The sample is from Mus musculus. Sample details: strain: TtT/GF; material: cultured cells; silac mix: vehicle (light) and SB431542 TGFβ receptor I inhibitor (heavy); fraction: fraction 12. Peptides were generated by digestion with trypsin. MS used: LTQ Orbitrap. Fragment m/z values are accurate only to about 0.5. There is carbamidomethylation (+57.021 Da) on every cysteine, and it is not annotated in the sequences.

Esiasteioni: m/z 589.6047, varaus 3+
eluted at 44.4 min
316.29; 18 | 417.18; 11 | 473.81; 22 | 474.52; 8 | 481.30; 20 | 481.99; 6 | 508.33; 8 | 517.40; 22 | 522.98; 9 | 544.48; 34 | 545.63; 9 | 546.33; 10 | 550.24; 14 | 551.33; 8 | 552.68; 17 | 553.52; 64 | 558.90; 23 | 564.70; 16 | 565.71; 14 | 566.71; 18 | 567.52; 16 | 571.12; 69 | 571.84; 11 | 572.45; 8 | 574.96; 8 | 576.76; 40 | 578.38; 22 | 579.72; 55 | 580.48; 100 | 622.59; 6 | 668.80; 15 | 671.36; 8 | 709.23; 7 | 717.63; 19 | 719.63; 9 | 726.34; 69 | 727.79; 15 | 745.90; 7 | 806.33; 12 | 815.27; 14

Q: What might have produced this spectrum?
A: DCHHLGIQNNFDYK(+6.02)
How sure: near certain

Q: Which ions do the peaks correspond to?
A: 316.29 y2, 417.18 b7²⁺, 481.30 b8²⁺, 550.24 b4, 552.68 y9²⁺, 578.38 y4, 668.80 b11²⁺ or y11-H2O²⁺, 726.34 b12²⁺, 806.33 y6

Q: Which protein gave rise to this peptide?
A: Deoxynucleoside triphosphate triphosphohydrolase SAMHD1 (Samhd1, Q60710), residues 351 to 364.